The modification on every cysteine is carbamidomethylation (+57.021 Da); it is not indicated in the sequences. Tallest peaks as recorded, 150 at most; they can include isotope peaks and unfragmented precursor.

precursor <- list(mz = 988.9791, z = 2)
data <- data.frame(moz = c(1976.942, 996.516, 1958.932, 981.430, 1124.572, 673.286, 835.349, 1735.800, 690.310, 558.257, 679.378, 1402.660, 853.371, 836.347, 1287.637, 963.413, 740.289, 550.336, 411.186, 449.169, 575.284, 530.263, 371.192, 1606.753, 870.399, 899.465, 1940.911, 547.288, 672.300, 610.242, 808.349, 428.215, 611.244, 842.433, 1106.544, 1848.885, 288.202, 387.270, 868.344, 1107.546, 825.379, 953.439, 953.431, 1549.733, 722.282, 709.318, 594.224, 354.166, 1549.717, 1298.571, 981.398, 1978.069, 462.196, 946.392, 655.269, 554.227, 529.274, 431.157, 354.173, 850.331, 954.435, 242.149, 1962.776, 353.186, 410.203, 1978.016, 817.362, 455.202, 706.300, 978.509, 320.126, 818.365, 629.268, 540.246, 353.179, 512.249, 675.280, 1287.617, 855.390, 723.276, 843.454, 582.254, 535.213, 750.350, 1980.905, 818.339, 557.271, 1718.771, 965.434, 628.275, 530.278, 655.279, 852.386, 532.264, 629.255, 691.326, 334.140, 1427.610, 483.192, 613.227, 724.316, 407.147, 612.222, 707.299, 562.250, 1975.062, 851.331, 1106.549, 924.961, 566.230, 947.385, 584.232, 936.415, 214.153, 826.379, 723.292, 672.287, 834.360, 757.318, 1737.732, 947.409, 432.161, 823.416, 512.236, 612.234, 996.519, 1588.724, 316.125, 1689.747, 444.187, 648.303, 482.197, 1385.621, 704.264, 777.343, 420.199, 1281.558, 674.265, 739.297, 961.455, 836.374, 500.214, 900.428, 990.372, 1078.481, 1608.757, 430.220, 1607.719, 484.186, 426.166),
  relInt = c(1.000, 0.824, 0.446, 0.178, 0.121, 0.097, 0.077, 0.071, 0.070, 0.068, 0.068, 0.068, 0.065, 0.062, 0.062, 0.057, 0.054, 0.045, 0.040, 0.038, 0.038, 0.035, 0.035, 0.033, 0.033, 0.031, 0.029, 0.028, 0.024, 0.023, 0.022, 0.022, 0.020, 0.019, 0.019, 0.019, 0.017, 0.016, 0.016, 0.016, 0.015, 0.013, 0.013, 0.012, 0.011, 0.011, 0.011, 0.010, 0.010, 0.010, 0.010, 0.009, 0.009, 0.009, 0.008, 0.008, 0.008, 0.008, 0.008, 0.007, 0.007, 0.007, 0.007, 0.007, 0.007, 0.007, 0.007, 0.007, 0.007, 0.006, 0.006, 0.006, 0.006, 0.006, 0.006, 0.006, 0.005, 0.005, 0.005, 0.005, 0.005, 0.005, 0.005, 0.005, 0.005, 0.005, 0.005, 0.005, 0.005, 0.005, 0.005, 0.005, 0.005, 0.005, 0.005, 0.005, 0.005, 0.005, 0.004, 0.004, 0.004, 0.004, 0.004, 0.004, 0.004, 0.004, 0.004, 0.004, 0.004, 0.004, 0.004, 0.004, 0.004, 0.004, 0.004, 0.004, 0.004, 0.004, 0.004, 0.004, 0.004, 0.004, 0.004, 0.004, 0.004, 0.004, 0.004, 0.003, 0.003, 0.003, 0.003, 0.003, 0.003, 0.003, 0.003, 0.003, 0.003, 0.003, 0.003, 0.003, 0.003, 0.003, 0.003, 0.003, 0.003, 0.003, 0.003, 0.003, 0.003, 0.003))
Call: QIEGFDYQPGYEYVLR
Assignment confidence: confident
Cleavages seen: 14 of 15; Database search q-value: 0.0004; Protein's organism: Chryseobacterium nematophagum; Measured neutral mass: 1975.944 Da; Termini: one end was not made by the enzyme
Matched peaks:
214.15  a2
242.15  b2
288.20  y2
320.13  internal-GFD
334.14  internal-EGF
353.18  b3-H2O
354.17  b3-NH3
371.19  b3
387.27  y3
410.20  b4-H2O
411.19  b4-NH3
426.17  internal-FDY
428.22  b4
449.17  internal-EGFD
547.29  a5
550.34  y4
554.23  internal-FDYQ
557.27  b5-H2O
558.26  b5-NH3
575.28  b5
672.30  b6-H2O
673.29  b6-NH3
679.38  y5
690.31  b6
709.32  internal-PGYEYV
825.38  a7
826.38  a7 13C
842.43  y6
853.37  b7
899.47  y7
953.44  a8
954.44  a8 13C
963.41  b8-H2O
978.51  y8-H2O
981.43  b8
996.52  y8
1078.48  b9
1106.55  y9-H2O
1124.57  y9
1281.56  b11-NH3
1287.64  y10
1298.57  b11
1385.62  y11-NH3
1402.66  y11
1427.61  b12
1549.73  y12
1588.72  y13-H2O
1606.75  y13
1689.75  b14
1718.77  y14-NH3
1735.80  y14
1848.89  y15
1976.94  precursor

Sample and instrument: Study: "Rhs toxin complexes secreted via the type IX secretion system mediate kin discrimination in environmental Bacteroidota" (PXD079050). Organism of origin: Chryseobacterium nematophagum. Experimental condition: material: culture supernatant (secreted proteins); genotype: wild type; time: overnight culture; extract: TCA precipitation. Peptides were produced with trypsin as the protease. Measured on timsTOF HT.